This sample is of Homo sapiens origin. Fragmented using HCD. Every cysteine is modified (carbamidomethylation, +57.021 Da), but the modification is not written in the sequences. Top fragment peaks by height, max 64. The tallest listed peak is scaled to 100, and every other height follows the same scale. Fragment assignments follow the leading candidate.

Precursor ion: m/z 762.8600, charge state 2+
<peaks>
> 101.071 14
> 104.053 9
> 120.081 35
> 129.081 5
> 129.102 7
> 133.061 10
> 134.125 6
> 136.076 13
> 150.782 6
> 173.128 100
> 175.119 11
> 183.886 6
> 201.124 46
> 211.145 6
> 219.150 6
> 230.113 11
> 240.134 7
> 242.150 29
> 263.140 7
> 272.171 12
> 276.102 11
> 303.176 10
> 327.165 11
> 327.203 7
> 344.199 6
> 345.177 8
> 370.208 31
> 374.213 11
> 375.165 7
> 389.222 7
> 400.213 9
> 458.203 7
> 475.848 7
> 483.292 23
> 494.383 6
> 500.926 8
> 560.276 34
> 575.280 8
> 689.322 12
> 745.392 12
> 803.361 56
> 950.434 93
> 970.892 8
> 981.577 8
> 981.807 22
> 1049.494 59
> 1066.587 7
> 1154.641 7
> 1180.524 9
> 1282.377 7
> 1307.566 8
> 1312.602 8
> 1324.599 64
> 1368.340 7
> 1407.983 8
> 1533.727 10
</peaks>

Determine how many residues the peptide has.
Its length is 14 residues.

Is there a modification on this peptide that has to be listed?
Negative.

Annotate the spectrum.
a2+ at 173.128, y8+ at 950.434, y12+ at 1324.599, y9+ at 1049.494, y7+ at 803.361, b2+ at 201.124, immonium F at 120.081, y5+ at 560.276, immonium Q at 101.071, y6+ at 689.322, b4-H2O+ at 327.165, y1+ at 175.119, int(GSM) at 276.102, y3+ at 374.213, y2+ at 303.176, immonium M at 104.053, y10+ at 1180.524, b6+ at 575.280, y12-NH3+ at 1307.566, b4+ at 345.177, b5-H2O+ at 458.203, b3-H2O+ at 240.134

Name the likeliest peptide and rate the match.
TVGSMVFNEGEAQR
Assignment confidence: near certain

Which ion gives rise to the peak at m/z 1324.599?
m/z 1324.599 = y12+; the last 12 residues (GSMVFNEGEAQR), charge 1+.

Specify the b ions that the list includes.
b2, b4 and b6.

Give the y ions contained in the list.
y1, y2, y3, y5, y6, y7, y8, y9, y10 and y12.

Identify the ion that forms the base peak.
Ion: a2+. m/z: 173.128. Corresponds to the first 2 residues (TV), charge 1+, minus CO.